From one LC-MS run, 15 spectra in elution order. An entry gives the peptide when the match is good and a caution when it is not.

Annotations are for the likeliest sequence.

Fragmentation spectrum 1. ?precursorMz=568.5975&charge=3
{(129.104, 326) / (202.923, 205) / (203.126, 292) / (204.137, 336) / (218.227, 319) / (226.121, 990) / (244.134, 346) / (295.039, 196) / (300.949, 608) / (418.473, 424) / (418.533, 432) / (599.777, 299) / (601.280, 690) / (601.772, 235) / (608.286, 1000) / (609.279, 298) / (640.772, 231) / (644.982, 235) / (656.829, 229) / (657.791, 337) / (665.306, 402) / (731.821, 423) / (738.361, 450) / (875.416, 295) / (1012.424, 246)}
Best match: no confident match

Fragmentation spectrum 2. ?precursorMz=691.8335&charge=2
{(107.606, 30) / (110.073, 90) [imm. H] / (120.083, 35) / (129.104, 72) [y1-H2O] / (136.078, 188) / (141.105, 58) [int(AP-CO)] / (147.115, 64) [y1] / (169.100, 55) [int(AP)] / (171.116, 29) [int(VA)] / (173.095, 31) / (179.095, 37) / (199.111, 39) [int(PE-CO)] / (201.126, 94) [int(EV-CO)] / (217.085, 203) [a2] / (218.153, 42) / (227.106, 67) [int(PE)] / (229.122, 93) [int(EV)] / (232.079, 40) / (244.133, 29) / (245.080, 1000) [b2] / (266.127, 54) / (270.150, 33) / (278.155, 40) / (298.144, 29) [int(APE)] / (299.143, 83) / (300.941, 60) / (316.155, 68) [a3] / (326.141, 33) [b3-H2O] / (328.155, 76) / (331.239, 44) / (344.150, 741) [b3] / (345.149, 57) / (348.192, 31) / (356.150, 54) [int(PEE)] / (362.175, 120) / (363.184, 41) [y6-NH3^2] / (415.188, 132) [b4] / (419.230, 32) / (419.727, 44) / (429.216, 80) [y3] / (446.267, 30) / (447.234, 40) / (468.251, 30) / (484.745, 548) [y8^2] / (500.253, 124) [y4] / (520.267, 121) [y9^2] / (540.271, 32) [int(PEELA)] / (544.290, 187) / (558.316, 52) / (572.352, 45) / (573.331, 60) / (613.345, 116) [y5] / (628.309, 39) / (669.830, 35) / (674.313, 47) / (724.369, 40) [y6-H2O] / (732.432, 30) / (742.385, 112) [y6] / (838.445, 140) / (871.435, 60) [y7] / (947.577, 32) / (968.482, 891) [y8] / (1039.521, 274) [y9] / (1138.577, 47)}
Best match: DEVAPEELAH[Oxidation]EK
Posterior probability: 0.75
Close rivals: anything else (confidence 0.25)

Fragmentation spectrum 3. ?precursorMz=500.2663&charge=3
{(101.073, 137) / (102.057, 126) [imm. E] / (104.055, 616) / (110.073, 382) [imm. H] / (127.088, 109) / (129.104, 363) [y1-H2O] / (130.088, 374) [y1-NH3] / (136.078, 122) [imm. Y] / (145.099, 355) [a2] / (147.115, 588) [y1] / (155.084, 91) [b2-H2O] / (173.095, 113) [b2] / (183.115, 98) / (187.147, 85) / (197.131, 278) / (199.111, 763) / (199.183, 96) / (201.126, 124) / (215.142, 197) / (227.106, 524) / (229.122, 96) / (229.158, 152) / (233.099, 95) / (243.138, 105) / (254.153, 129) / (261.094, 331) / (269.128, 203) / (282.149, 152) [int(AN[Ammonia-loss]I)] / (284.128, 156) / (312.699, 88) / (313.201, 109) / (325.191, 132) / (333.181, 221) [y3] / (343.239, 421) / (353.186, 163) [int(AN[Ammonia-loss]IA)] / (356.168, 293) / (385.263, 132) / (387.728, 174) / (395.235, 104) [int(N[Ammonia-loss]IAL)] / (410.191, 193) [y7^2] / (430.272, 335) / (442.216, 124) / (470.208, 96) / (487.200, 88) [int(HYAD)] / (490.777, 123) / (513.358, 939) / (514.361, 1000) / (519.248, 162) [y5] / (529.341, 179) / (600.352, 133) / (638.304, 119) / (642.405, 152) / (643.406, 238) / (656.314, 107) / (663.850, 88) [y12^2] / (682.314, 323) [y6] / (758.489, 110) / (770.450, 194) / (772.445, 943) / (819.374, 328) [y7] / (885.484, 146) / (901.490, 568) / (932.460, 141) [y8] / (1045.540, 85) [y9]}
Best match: TAN[Ammonia-loss]IALIHYADGEK
Posterior probability: 0.60
Close rivals: anything else (confidence 0.40)

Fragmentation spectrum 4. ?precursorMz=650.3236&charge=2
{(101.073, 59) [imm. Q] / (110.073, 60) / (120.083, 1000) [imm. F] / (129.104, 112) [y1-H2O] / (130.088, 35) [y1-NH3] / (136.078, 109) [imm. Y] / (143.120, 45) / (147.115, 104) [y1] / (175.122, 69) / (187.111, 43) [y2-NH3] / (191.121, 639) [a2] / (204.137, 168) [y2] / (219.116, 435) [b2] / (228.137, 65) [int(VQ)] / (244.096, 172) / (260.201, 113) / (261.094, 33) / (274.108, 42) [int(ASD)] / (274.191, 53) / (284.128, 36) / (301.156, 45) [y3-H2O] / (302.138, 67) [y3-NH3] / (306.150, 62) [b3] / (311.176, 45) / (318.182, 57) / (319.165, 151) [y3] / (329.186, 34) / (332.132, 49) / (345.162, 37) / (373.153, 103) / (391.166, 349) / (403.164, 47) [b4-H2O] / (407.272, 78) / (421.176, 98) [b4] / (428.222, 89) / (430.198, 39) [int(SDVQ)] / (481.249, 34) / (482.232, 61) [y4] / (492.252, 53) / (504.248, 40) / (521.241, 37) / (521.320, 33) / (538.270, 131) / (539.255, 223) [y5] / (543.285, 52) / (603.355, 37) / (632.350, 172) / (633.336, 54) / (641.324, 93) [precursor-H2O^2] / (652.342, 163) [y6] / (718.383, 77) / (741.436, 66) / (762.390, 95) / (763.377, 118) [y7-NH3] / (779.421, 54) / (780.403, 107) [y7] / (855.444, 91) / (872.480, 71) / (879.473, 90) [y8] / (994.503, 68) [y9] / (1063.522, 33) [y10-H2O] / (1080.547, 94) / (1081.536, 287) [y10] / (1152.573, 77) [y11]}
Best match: FASDVQLGYN[Deamidated]GK
Posterior probability: 0.95
Elemental formula: C58H86N14O20 | Precursor error: +14.1 ppm | Share of listed intensity explained: 64%

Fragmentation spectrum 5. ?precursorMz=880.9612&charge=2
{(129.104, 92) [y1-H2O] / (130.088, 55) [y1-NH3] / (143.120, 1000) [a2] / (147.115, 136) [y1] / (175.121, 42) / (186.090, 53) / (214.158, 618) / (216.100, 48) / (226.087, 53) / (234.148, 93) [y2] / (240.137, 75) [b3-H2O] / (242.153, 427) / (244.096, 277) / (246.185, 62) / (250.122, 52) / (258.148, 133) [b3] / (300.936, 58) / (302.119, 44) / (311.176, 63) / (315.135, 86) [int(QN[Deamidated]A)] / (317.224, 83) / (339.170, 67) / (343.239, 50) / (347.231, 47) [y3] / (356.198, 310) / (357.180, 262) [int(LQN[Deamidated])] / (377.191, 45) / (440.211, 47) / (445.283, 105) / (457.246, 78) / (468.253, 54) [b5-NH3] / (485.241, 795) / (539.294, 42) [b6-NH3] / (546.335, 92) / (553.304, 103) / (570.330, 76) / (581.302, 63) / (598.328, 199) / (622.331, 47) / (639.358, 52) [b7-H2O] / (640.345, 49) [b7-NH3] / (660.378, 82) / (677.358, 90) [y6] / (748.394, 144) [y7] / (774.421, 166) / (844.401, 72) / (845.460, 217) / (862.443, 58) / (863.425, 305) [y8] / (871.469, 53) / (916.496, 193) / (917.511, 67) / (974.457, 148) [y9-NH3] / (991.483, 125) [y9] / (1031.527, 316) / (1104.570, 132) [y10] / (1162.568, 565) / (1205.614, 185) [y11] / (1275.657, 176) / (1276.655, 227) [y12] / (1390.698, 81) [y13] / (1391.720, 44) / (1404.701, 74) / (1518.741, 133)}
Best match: LGSLNATLQN[Deamidated]ASNELSK
Posterior probability: 0.90
Elemental formula: C73H125N21O29 | Precursor error: +7.2 ppm | Share of listed intensity explained: 37%

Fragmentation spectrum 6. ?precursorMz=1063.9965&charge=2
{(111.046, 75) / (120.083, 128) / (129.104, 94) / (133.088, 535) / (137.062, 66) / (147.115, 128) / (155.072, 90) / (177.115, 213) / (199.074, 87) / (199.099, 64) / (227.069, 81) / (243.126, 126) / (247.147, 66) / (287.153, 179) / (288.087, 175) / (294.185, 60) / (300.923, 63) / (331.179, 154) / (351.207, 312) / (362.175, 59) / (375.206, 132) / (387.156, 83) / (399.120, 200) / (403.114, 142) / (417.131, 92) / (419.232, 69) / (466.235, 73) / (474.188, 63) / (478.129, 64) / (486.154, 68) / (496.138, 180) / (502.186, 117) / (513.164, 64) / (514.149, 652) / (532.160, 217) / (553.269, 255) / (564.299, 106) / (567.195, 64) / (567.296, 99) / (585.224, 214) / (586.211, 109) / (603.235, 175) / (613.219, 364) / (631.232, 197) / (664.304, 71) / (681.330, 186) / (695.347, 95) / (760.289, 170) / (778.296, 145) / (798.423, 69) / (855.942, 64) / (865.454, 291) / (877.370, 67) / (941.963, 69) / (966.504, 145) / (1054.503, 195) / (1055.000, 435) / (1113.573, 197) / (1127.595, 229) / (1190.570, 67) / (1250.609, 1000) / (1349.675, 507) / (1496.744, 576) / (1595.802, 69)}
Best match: unknown

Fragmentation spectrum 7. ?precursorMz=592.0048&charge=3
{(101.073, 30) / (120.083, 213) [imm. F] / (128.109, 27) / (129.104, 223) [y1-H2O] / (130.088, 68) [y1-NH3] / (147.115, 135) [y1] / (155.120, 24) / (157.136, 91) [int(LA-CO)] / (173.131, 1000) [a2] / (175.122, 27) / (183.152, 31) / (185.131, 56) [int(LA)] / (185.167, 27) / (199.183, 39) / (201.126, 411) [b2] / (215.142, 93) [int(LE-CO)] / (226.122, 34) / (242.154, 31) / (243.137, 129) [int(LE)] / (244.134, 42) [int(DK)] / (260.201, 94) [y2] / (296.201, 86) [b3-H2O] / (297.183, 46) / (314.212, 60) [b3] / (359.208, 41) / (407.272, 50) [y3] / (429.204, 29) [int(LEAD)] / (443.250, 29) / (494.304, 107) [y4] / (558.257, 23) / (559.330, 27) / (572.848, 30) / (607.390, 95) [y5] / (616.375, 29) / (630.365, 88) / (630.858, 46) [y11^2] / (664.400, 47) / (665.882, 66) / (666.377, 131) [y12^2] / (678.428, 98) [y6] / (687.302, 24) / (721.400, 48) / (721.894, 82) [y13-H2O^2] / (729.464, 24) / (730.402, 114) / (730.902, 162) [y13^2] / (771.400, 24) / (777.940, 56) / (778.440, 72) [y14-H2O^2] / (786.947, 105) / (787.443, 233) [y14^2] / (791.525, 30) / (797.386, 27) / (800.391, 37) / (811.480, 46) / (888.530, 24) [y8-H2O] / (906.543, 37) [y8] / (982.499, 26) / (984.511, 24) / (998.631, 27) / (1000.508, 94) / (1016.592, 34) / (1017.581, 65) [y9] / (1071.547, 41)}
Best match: SLLEADKQ[Ammonia-loss]DLALSFLK
Posterior probability: 0.70
Close rivals: anything else (confidence 0.30)

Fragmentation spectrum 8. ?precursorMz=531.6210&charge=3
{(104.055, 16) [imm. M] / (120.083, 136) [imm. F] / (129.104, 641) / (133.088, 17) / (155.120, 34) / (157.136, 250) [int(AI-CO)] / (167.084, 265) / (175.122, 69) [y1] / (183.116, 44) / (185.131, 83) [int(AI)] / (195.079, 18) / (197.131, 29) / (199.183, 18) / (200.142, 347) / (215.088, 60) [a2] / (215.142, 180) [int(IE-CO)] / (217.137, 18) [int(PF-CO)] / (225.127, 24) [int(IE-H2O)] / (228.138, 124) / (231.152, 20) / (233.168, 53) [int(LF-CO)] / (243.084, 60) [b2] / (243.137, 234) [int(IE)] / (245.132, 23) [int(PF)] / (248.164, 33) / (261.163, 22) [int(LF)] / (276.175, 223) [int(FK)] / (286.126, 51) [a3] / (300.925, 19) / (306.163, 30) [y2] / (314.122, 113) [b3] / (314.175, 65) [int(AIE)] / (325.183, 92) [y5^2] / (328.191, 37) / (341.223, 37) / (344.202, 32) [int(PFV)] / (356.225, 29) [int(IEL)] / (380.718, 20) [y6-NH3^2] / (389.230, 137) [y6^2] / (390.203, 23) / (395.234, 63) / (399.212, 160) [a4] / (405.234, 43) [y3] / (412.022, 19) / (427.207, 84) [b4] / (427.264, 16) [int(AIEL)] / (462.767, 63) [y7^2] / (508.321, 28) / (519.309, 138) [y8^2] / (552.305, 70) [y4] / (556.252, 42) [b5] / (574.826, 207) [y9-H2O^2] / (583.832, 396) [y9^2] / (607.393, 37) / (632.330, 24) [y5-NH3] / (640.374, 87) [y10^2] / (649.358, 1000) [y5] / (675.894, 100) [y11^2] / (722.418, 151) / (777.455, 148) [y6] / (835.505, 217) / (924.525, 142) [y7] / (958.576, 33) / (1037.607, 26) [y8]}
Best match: [Glu->pyro-Glu]-EMAIELFKPFVMR
Posterior probability: 0.75
Close rivals: anything else (confidence 0.25)

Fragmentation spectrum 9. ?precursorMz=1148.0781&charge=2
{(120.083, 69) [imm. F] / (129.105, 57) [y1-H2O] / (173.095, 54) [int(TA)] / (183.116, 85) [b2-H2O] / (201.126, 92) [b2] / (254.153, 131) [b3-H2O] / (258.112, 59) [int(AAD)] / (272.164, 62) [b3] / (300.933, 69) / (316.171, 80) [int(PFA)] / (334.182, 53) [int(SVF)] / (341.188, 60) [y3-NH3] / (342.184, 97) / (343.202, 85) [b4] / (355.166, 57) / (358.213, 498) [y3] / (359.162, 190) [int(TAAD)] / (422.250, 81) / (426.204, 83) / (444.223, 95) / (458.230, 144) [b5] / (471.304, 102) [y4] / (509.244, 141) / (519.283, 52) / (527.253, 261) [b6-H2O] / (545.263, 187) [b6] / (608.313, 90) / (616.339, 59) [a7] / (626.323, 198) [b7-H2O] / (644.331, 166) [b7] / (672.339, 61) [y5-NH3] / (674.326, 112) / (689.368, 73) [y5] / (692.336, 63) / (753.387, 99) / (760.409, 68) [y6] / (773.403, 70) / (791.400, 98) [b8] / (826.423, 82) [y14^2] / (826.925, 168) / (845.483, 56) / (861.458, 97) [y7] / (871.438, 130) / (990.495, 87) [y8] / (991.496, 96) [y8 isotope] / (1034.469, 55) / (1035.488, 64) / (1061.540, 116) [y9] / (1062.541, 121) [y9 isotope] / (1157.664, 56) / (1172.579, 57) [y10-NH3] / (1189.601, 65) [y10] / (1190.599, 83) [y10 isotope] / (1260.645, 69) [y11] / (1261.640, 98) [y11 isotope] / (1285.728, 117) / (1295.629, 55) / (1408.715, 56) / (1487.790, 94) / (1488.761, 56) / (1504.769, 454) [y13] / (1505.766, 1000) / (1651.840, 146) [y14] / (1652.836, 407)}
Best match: VTAADSVFPFAQAETAW[Dioxidation]LPNK
Posterior probability: 0.90
Elemental formula: C105H155N25O33 | Precursor error: +8.6 ppm | Share of listed intensity explained: 57%

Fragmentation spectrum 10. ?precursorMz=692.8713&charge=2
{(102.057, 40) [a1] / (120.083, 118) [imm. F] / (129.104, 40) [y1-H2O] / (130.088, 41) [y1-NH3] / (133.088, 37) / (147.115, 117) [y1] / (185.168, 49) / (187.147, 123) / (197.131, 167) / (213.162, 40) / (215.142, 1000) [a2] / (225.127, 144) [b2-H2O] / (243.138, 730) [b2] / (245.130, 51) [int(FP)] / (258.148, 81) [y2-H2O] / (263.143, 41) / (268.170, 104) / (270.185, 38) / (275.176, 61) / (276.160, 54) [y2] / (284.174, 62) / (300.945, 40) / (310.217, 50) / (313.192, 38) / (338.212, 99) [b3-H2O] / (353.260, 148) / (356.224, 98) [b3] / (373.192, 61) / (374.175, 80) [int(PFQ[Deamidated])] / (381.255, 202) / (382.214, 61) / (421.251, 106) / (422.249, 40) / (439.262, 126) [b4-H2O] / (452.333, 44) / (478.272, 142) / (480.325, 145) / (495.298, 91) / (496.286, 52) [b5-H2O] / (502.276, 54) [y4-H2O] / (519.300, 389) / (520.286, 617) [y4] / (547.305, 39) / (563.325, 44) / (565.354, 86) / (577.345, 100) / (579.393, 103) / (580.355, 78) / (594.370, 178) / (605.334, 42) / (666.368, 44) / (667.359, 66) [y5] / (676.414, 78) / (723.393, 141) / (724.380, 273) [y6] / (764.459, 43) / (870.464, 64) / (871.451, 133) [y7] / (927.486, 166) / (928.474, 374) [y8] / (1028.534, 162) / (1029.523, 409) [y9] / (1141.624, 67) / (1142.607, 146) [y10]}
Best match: ELLTGFGFPFQ[Deamidated]K
Posterior probability: 0.70
Close rivals: anything else (confidence 0.30)

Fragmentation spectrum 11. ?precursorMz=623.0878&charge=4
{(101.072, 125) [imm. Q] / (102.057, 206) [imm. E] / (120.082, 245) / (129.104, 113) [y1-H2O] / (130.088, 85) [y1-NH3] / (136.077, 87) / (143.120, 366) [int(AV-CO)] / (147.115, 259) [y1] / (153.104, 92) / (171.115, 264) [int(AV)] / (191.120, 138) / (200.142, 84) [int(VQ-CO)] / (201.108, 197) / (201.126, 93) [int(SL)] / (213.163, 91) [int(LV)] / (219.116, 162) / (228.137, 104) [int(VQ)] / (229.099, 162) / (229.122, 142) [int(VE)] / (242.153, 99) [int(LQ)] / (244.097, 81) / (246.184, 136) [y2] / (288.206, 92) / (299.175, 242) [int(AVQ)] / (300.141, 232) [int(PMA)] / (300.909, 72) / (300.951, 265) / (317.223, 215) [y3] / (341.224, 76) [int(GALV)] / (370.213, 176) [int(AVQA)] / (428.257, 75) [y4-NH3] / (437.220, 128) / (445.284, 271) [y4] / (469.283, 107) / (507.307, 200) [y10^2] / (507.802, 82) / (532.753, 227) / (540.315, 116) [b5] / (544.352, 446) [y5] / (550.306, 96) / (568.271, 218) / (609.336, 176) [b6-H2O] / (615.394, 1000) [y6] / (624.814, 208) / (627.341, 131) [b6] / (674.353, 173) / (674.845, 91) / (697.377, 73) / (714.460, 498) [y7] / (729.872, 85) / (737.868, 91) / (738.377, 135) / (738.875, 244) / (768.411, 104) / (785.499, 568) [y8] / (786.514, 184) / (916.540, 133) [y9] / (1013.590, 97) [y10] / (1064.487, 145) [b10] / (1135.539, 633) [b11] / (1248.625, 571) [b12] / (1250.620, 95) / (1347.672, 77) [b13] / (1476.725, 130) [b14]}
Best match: LPESLSLQDGALVEPMAVAVQAVK with an aluminium ion in place of three protons (+23.958 Da) (unlocalised)
Posterior probability: 0.90

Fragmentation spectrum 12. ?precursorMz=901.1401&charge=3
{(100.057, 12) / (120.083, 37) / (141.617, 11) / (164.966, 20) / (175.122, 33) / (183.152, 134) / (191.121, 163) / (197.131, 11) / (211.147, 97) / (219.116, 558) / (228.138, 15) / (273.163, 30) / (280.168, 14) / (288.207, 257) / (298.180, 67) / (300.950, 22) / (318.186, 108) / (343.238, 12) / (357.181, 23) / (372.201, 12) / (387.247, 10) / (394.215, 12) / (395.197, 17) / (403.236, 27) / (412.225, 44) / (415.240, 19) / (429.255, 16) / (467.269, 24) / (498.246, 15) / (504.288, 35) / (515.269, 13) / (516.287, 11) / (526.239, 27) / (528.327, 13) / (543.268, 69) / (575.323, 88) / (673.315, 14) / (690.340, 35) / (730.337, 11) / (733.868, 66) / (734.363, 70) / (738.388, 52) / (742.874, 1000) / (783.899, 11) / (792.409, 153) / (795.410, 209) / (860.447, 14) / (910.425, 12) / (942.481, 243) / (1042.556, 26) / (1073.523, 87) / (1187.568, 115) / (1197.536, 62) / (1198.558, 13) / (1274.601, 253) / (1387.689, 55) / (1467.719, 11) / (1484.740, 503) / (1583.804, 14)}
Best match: no peptide assigned

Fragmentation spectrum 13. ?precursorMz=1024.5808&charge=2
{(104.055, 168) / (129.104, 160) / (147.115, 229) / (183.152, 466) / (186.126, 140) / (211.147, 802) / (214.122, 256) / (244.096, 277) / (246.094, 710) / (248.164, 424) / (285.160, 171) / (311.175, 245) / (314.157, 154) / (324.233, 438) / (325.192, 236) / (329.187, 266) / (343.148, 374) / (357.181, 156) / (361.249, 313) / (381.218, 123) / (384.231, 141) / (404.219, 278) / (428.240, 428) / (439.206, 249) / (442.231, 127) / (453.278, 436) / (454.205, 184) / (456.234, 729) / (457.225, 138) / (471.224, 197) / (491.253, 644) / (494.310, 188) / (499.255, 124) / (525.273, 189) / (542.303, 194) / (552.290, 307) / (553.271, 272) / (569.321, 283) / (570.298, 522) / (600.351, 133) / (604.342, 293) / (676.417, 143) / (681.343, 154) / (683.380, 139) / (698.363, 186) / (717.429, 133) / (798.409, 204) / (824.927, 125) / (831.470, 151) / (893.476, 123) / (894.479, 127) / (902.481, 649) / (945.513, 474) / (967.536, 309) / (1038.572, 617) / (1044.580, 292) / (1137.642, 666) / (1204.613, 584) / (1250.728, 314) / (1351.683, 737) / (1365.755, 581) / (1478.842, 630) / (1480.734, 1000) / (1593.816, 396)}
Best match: not identified

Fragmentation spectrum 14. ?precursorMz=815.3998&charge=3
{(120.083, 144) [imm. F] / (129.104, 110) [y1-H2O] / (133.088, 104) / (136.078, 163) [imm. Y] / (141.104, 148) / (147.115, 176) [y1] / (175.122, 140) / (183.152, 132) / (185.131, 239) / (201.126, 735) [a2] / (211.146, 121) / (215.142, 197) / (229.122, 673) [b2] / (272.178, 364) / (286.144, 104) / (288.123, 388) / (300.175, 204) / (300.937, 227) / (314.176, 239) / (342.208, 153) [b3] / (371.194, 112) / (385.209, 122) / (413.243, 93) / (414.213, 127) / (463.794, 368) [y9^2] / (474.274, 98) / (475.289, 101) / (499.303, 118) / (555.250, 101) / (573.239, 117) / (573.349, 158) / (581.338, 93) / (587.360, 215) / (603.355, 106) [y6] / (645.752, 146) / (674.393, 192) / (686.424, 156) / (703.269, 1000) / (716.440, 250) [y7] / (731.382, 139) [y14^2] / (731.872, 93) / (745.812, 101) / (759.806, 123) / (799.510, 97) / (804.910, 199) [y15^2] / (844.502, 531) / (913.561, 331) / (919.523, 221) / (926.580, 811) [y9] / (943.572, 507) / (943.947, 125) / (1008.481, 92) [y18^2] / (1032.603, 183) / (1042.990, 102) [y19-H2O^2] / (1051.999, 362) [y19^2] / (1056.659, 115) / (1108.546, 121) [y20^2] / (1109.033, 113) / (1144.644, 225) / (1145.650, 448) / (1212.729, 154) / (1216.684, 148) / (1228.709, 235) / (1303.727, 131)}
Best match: DLLSEYDFPGDDIPIIQGSALK + a calcium ion in place of two protons (+37.947 Da) (site open)
Posterior probability: 0.40
Close rivals: anything else (confidence 0.60)

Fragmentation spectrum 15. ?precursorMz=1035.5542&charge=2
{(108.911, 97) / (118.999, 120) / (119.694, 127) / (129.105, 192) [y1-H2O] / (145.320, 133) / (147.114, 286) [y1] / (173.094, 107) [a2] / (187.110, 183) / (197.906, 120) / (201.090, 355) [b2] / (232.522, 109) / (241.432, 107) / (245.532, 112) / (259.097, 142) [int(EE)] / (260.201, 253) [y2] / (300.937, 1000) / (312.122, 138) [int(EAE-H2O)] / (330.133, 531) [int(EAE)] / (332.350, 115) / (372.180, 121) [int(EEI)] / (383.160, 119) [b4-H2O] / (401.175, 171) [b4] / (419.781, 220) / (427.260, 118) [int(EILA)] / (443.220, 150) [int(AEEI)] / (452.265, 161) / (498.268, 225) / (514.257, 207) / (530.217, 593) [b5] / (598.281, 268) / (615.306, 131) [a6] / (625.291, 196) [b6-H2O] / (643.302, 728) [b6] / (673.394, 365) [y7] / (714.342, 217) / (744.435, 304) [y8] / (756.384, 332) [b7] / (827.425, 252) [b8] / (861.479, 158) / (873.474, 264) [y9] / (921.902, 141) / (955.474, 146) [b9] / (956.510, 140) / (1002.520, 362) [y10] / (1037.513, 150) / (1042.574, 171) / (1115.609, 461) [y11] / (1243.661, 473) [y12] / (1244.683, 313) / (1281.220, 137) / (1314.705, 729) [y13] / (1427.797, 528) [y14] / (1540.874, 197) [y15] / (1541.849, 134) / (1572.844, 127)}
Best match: AEAEEILAQLEEAGAS[Formyl]AVIK
Posterior probability: 0.75
Close rivals: AEEAEILAQLEEAGAS[Formyl]AVIK (confidence 0.10); anything else (confidence 0.15)

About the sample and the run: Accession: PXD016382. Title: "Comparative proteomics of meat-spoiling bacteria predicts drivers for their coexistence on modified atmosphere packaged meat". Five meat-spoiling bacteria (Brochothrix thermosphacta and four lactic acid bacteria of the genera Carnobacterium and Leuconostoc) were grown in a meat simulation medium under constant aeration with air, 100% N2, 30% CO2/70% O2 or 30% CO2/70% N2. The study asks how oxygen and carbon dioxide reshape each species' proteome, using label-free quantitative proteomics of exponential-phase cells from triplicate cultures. Recorded for this sample: material: bacterial cells; medium: meat simulation medium; time: exponential growth phase. The proteins underwent trypsin digestion. Acquired on Q Exactive HF-X with HCD.